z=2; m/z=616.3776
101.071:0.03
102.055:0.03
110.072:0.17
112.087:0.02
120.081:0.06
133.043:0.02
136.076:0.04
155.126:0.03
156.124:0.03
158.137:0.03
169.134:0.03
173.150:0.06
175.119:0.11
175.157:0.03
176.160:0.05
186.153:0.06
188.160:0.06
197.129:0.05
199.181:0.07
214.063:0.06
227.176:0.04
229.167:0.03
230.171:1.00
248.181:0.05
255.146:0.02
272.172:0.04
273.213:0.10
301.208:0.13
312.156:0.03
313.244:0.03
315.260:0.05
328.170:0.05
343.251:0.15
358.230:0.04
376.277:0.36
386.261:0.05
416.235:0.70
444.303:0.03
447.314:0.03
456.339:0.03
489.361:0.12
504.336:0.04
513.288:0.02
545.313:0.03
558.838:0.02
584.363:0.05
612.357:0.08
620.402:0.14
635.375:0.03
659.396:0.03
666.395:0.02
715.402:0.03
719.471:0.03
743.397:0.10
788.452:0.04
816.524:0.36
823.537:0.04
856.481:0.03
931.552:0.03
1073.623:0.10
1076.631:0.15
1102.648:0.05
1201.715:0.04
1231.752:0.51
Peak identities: 376.277 -> y1+ +K[TMT6plex] | 489.361 -> y2+ +I | 620.402 -> y3+ +M | 719.471 -> y4+ +V | 816.524 -> y5+ +P | 931.552 -> y6+ +D | 301.208 -> b1+ +[TMT6plex]-A | 416.235 -> b2+ +D | 513.288 -> b3+ +P | 612.357 -> b4+ +V | 743.397 -> b5+ +M | 856.481 -> b6+ +I | 273.213 -> a1+ | 584.363 -> a4+ | 715.402 -> a5+ | 1231.752 -> prec+ | 312.156 -> internal DPV | 328.170 -> internal PVM | 230.171 -> cleaved tag
Possible sequences:
1) [TMT6plex]-ADPVMIK[TMT6plex] [firm]
Calculated monoisotopic mass: 1230.7412 Da | Bond coverage: 6 of 6 | Source protein: Glutamyl-tRNA(Gln) amidotransferase subunit B, mitochondrial (GATB, O75879)

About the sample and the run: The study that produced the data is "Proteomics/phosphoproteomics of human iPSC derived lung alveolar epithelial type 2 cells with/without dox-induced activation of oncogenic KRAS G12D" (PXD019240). Sample from Homo sapiens. Sample details: strain: iPSC line with NKX2-1 GFP and SFTPC tdTomato reporters; material: iPSC-derived alveolar epithelial type 2 cells; genotype: doxycycline-inducible KRAS G12D in AAVS1; extract: whole proteome; tmt mix: doxycycline vs vehicle. Enzyme: trypsin. The spectra were recorded on Q Exactive HF-X. Where isotope peaks gave a fragment's charge, it was converted to its singly charged m/z.